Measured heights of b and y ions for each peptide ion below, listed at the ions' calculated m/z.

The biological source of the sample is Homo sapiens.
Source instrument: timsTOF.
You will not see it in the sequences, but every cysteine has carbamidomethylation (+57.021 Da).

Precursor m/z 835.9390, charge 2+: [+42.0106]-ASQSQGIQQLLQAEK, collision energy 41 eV
276.1554 <27> y2+
329.1456 <54> b3+
347.1925 <100> y3+
416.1776 <81> b4+
475.2511 <77> y4+
544.2361 <18> b5+
588.3351 <37> y5+
601.2576 <95> b6+
701.4192 <43> y6+
714.3417 <16> b7+
829.4778 <43> y7+
842.4003 <8> b8+
957.5364 <54> y8+
970.4589 <24> b9+
1070.6205 <17> y9+
1083.5430 <28> b10+
1127.6418 <28> y10+
1196.6270 <18> b11+
1255.7004 <17> y11+
1324.6855 <7> b12+
1342.7325 <27> y12+
1395.7227 <8> b13+

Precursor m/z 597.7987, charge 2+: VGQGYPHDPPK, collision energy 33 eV
244.1656 <60> y2+
285.1557 <19> b3+
341.2183 <100> y3+
456.2453 <39> y4+
505.2405 <47> b5+
593.3042 <34> y5+
690.3569 <43> y6+
739.3522 <14> b7+
853.4203 <30> y7+
854.3792 <24> b8+
910.4418 <30> y8+
951.4319 <25> b9+
1095.5217 <21> y10+

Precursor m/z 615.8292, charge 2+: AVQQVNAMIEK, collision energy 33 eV
299.1714 <43> b3+
389.2395 <100> y3+
520.2800 <58> y4+
591.3171 <32> y5+
705.3600 <91> y6+
804.4284 <40> y7+
932.4870 <39> y8+
955.5030 <26> b9+
1060.5455 <28> y9+

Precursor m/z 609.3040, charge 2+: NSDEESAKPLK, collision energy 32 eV
357.2496 <100> y3+
446.1518 <48> b4+
485.3446 <43> y4+
556.3817 <64> y5+
643.4138 <31> y6+
733.2635 <80> b7+
772.4564 <54> y7+
901.4989 <38> y8+
1016.5259 <61> y9+
1071.4952 <28> b10+

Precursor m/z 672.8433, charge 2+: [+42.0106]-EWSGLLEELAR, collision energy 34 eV
358.1397 <55> b2+
488.2827 <39> y4+
502.1932 <47> b4+
615.2773 <42> b5+
617.3253 <77> y5+
728.3614 <32> b6+
730.4094 <100> y6+
843.4935 <48> y7+
900.5149 <39> y8+
987.5469 <37> y9+
1173.6262 <35> y10+